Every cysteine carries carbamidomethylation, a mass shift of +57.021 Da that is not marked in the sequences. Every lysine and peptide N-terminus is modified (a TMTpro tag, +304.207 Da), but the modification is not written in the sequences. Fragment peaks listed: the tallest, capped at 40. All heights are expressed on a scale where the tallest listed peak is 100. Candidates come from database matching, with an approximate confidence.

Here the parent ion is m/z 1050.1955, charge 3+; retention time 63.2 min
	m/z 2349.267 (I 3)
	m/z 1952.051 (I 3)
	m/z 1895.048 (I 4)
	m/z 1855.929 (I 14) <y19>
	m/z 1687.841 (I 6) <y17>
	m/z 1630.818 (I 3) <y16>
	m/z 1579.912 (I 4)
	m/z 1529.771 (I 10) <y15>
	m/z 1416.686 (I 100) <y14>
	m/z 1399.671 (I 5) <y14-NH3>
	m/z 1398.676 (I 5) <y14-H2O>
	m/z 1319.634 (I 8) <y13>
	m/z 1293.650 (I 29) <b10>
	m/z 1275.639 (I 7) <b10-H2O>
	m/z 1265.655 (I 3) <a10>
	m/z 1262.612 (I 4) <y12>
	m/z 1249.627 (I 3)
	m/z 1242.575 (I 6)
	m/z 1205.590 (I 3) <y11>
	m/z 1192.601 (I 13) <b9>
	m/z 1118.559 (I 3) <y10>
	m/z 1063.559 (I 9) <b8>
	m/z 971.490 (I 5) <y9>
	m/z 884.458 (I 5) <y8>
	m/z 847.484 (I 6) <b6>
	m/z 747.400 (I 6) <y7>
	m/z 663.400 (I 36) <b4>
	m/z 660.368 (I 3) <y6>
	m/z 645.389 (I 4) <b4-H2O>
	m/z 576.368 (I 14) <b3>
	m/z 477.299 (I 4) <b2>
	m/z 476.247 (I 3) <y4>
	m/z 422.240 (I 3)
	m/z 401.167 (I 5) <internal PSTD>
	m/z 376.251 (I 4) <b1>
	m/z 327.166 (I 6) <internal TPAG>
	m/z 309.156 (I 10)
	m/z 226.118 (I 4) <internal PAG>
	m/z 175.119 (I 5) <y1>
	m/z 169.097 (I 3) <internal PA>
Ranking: {"ATVSPSTDETPAGTLPGGSFSHSALSVDR": "99%"}
Elemental formula: C128[13C]7H215N35[15N]2O49
Calculated mass: 3147.5645 Da
Precursor error: +0.1 ppm
Explained intensity: 90%
Measured neutral mass: 3147.565 Da

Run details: Taxon: Rattus norvegicus. Sample conditions: material: hippocampus; time: young adult (8 weeks old at start); tmt mix: ethanol gavage and water gavage rats; fraction: 19. Digest: trypsin. Instrument | Q Exactive HF.